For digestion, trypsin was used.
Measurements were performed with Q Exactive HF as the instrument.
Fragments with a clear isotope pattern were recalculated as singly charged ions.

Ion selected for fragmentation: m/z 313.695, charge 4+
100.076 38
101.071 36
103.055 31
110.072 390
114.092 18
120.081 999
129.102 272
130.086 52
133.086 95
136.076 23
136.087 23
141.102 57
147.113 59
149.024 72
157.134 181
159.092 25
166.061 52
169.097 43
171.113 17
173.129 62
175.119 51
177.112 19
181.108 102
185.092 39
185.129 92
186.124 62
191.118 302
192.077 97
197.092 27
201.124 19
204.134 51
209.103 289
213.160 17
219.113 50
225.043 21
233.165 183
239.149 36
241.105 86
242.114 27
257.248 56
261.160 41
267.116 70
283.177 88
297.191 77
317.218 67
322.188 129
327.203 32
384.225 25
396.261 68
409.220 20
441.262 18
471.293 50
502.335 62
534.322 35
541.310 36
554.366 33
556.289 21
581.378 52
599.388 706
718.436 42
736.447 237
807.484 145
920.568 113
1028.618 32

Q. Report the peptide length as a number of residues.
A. Peptide length = 11 residues.

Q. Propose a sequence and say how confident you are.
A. {"LAFIAHPK(cam)LGK": "fairly high, 90%"}

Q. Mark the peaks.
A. 110.072 (immonium H) | 120.081 (immonium F) | 129.102 (y1-H2O) | 130.086 (y1-NH3) | 147.113 (y1) | 157.134 (a2) | 171.113 (internal LG) | 181.108 (internal AH-CO) | 185.129 (b2) | 186.124 (y2-H2O) | 191.118 (internal AF-CO) | 204.134 (y2) | 209.103 (internal AH) | 219.113 (internal AF) | 233.165 (internal FI-CO) | 261.160 (internal FI) | 283.177 (internal PK(cam)) | 317.218 (y3) | 322.188 (internal IAH) | 396.261 (internal PK(cam)L) | 502.335 (y4) | 534.322 (y9^2+) | 599.388 (y5) | 736.447 (y6) | 807.484 (y7) | 920.568 (y8)